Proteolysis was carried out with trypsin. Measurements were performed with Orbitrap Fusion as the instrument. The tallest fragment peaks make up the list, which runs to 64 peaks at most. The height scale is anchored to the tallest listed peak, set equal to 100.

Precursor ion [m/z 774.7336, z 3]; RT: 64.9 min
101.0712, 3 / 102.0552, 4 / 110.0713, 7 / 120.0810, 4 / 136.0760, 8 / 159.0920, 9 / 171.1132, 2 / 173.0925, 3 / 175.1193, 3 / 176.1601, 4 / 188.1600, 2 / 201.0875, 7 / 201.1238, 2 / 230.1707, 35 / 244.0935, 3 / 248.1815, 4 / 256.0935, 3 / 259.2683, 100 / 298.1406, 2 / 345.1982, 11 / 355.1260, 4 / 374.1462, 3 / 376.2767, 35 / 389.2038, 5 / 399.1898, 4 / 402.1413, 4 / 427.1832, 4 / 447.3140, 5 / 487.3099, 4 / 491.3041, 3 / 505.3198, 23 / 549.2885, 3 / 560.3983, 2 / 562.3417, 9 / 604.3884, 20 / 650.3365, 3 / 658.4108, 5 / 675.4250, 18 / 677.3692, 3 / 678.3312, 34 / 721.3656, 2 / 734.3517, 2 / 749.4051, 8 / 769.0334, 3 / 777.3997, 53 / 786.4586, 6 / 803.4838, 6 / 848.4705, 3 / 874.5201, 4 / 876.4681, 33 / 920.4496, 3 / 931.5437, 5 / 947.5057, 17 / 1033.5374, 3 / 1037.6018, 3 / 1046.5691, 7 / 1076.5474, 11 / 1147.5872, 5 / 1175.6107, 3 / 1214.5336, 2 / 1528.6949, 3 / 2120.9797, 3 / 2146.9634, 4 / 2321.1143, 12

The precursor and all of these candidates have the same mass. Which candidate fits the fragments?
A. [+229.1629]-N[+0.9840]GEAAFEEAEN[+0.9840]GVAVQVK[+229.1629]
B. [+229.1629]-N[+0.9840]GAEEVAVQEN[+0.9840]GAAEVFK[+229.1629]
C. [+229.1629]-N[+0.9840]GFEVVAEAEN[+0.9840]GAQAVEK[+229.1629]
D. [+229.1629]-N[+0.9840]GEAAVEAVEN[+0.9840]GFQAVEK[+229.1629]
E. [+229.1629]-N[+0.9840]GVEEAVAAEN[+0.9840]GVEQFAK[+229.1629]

Answer: C, [+229.1629]-N[+0.9840]GFEVVAEAEN[+0.9840]GAQAVEK[+229.1629]. How many b and y ions does each candidate match? 2 for A, 2 for B, 17 for C, 6 for D and 3 for E.

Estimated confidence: firm
Assigned peaks: immonium Q 101.0712, immonium E 102.0552, immonium F 120.0810, int(VA) 171.1132, int(AE-CO) 173.0925, int(AE) 201.0875, cleaved tag 230.1707, int(N[+0.9840]GA) 244.0935, b1 345.1982, y1 376.2767, y2-H2O 487.3099, y2 505.3198, b3 549.2885, y3 604.3884, a4 650.3365, y4 675.4250, b4 678.3312, a5 749.4051, b5 777.3997, y5-NH3 786.4586, y5 803.4838, a6 848.4705, y6 874.5201, b6 876.4681, y7 931.5437, b7 947.5057, y8 1046.5691, b8 1076.5474, b9 1147.5872, y9 1175.6107